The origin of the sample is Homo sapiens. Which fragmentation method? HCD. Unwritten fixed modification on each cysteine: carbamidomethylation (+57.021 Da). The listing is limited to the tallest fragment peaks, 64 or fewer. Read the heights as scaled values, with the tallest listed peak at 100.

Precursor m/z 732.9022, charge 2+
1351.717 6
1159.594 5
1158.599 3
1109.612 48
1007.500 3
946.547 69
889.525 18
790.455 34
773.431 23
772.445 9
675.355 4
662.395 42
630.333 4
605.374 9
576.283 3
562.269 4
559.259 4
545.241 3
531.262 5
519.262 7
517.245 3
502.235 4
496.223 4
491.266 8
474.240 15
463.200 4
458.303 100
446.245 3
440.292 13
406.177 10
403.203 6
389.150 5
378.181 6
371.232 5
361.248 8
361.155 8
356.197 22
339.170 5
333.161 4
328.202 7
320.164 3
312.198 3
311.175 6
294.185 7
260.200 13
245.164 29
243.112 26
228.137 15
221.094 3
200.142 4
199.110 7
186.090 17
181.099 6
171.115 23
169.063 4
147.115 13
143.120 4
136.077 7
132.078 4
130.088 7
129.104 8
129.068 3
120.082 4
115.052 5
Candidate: LGGQYGVQGFPTIK [99%]
Precursor mass error: +8.6 ppm; Intensity explained: 84%; Bond coverage: 13 of 13; Organism: Homo sapiens
Fragment annotation: 115.052 internal GG; 120.082 imm. F; 129.104 y1-H2O+; 130.088 y1-NH3+; 136.077 imm. Y; 143.120 a2+; 147.115 y1+; 171.115 b2+; 181.099 internal PT-H2O; 186.090 internal GQ; 199.110 internal PT; 200.142 a3+; 221.094 internal YG; 228.137 b3+; 243.112 internal GGQ; 260.200 y2+; 294.185 internal PTI-H2O; 312.198 internal PTI; 320.164 internal YGV; 328.202 a4+; 333.161 internal QGF; 339.170 b4-NH3+; 356.197 b4+; 361.248 y3+; 403.203 internal GFPT; 406.177 internal GGQY; 440.292 y4-H2O+; 458.303 y4+; 491.266 a5+; 502.235 b5-NH3+; 519.262 b5+; 559.259 b6-NH3+; 576.283 b6+; 605.374 y5+; 662.395 y6+; 675.355 b7+; 772.445 y7-H2O+; 773.431 y7-NH3+; 790.455 y7+; 889.525 y8+; 946.547 y9+; 1007.500 b10+; 1109.612 y10+; 1351.717 y13+